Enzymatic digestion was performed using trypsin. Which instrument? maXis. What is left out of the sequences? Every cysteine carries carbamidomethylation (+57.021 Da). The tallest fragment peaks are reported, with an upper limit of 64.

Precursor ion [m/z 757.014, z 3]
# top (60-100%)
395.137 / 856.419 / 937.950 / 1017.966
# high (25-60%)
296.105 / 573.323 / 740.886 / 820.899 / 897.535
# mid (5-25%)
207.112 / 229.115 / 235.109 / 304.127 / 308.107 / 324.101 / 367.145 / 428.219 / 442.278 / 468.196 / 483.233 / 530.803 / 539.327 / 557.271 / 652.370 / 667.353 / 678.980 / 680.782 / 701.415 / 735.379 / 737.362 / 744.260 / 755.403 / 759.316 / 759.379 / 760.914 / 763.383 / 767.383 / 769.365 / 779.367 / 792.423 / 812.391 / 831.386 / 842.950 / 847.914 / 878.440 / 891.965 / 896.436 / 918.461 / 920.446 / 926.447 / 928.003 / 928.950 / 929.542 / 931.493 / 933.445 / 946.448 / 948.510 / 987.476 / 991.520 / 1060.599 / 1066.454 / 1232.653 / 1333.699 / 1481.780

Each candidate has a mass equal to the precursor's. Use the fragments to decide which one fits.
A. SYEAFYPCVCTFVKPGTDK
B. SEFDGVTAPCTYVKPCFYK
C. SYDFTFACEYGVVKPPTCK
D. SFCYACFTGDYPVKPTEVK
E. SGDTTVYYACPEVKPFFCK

Candidate D. Matching the b and y ions to the spectrum gives 0 for A, 0 for B, 0 for C, 15 for D and 0 for E.

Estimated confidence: 99%
Annotation: 856.419 [y15^2+]; 1017.966 [y17^2+]; 937.950 [y16^2+]; 395.137 [b3]; 820.899 [y14^2+]; 573.323 [y5]; 897.535 [y8]; 740.886 [y13^2+]; 296.105 [internal CY-CO]; 667.353 [y12^2+]; 678.980 [y17^3+]; 207.112 [a2]; 1333.699 [y12]; 530.803 [y9^2+]; 367.145 [a3]; 1060.599 [y9]; 308.107 [internal FC]; 1232.653 [y11]; 701.415 [y6]; 928.950 [y16-H2O^2+]; 235.109 [b2]; 847.914 [y15-NH3^2+]; 812.391 [y14-NH3^2+]; 324.101 [internal CY]